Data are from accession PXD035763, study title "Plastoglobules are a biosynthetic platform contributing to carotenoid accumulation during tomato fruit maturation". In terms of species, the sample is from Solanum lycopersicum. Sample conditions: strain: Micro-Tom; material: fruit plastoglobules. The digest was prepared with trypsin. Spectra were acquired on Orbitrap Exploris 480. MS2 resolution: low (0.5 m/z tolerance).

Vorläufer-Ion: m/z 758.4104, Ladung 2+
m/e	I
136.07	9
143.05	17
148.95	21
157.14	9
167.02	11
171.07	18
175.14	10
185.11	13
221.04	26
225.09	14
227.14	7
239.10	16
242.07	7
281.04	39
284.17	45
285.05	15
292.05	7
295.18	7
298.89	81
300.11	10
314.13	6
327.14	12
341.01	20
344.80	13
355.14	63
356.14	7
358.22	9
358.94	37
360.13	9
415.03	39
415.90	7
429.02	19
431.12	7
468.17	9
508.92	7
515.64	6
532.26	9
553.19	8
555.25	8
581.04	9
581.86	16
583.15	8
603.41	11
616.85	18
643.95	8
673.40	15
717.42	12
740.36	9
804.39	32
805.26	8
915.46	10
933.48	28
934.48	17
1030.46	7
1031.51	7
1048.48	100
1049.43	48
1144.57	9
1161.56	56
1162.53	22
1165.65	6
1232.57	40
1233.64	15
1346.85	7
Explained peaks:
- 175.14: y1+
- 431.12: y4+
- 532.26: y5+
- 603.41: y6+
- 717.42: y7+
- 358.94: y7++
- 804.39: y8+
- 933.48: y9+
- 1048.48: y10+
- 1161.56: y11+
- 1232.57: y12+
- 616.85: y12++
- 673.40: y13++
- 171.07: b2+
- 284.17: b3+
- 355.14: b4+
- 468.17: b5+
- 157.14: y1-H2O+
- 915.46: y9-H2O+
- 1030.46: y10-H2O+
- 1031.51: y10-NH3+
- 515.64: y10-H2O++
- 1144.57: y11-NH3+
- 143.05: a2+
- 327.14: a4+
- 555.25: a6+
- 356.14: b4+ isotope
- 805.26: y8+ isotope
- 934.48: y9+ isotope
- 1049.43: y10+ isotope
- 1162.53: y11+ isotope
- 1233.64: y12+ isotope
Leading candidate: GILAIDESNATAGKR (prob. 0.99)
Modifications: none
Formula: C63H110N20O23
Monoisotopic mass: 1514.8053 Da
Protein match: Fructose-bisphosphate aldolase (LOC101264821, A0A3Q7GAX9)
Residues: 65-79
Taxon: Solanum lycopersicum
Neutral mass: 1514.806 Da
Stretches of unproven order: G1-I2, A12-K14